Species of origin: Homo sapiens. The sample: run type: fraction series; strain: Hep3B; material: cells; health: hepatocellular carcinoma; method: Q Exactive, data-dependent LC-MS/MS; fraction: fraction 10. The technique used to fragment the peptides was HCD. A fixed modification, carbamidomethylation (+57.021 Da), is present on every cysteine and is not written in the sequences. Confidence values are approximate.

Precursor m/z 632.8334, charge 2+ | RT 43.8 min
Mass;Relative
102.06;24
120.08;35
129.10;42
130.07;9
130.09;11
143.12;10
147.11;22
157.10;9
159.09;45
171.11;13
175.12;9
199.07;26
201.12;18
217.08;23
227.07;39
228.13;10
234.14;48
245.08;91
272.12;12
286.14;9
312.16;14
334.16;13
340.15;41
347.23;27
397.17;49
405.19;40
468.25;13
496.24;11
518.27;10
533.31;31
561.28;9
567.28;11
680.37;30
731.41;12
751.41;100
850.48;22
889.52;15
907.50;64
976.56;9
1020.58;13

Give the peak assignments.
147.11 y1+ | 234.14 y2+ | 347.23 y3+ | 533.31 y4+ | 680.37 y5+ | 751.41 y6+ | 850.48 y7+ | 907.50 y8+ | 1020.58 y9+ | 245.08 b2+ | 129.10 y1-H2O+ | 130.09 y1-NH3+ | 227.07 b2-H2O+ | 340.15 b3-H2O+ | 397.17 b4-H2O+ | 496.24 b5-H2O+ | 567.28 b6-H2O+ | 102.06 a1+ | 217.08 a2+ | 143.12 LG-CO internal | 157.10 GV internal | 171.11 LG internal | 201.12 IS internal | 228.13 GVA internal | 286.14 DLG internal | 334.16 FW internal | 405.19 AFW internal | 518.27 AFWI internal | 120.08 immonium F | 159.09 immonium W

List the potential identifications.
EDLGVAFWISK (very high, 99%)

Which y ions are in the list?
y1, y2, y3, y4, y5, y6, y7, y8 and y9.

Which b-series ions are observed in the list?
b2.

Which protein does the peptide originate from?
Heterogeneous nuclear ribonucleoprotein U-like protein 2 (HNRNPUL2, Q1KMD3), residues 381 to 391.

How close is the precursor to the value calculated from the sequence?
Compared with the calculated m/z (632.8322), the error amounts to +1.8 ppm.